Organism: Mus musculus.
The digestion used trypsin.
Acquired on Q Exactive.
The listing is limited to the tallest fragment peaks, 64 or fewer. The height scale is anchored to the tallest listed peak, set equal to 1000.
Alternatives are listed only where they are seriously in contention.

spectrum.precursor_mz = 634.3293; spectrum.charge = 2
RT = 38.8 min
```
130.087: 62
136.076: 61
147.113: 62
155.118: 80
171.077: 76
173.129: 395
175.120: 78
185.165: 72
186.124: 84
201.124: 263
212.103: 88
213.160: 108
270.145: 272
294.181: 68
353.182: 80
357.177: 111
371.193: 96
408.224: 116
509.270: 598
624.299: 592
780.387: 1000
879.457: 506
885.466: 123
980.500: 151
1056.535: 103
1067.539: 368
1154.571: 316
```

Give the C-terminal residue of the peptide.
Lysine, symbol K.

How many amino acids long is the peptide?
It contains 11 residues.

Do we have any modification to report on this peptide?
Yes, the peptide bears formylation on K6.

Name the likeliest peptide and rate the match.
LSSTVK(+27.99)DTNFK
Conf.: 0.90

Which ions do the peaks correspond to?
147.113 y1, 294.181 y2, 408.224 y3, 509.270 y4, 624.299 y5, 780.387 y6, 879.457 y7, 980.500 y8, 1067.539 y9, 1154.571 y10, 201.124 b2, 130.087 y1-NH3, 270.145 b3-H2O, 371.193 b4-H2O, 173.129 a2

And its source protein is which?
Titin (Ttn, A2ASS6), residues 15622 to 15632.

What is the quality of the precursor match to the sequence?
From the calculated m/z, 634.3301, an error of -1.2 ppm follows.